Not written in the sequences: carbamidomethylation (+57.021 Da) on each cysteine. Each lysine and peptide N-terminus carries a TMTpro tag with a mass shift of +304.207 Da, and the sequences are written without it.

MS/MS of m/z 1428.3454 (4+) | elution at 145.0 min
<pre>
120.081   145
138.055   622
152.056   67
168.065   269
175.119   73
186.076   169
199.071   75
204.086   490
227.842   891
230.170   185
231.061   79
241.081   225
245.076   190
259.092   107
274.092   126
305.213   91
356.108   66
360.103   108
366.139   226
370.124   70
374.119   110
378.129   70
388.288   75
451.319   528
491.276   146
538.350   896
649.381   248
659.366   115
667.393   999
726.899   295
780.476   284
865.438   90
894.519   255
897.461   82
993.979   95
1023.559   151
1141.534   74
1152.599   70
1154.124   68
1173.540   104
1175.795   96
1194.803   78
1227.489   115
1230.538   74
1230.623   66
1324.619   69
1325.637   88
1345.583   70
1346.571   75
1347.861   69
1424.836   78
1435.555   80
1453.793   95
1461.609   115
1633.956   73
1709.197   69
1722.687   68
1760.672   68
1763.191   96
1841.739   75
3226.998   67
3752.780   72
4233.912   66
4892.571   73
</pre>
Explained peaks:
  451.319 y1 +K
  538.350 y2 +S
  667.393 y3 +E
  780.476 y4 +I
  894.519 y5 +N
  1023.559 y6 +E
  1152.599 y7 +E
  726.899 b7 2+
  993.979 b11 2+
  1230.538 b15 2+
  1345.583 b17 2+ +DD
  649.381 y3-H2O
  356.108 int(EED-H2O)
  360.103 int(DDE)
  374.119 int(EED)
  378.129 int(FDD)
  120.081 imm(F)
  305.213 tag ion
Likeliest peptide: KGREEEDM[Oxidation]EEEENDDDDDDDDEEDGVFDDEDEEEENIESK (0.90)
Modifications: oxidation on M8
Error: +4.1 ppm
Cleavages seen: 11 of 39
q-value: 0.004
Taxon: Homo sapiens
Stretches of unproven order: K1-D7, M8-E11, E12-D15, D18-E33

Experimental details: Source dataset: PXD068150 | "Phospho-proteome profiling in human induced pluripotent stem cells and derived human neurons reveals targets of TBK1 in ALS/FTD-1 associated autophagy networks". Species sampled: Homo sapiens. Digest: trypsin. Fragmentation technique: HCD.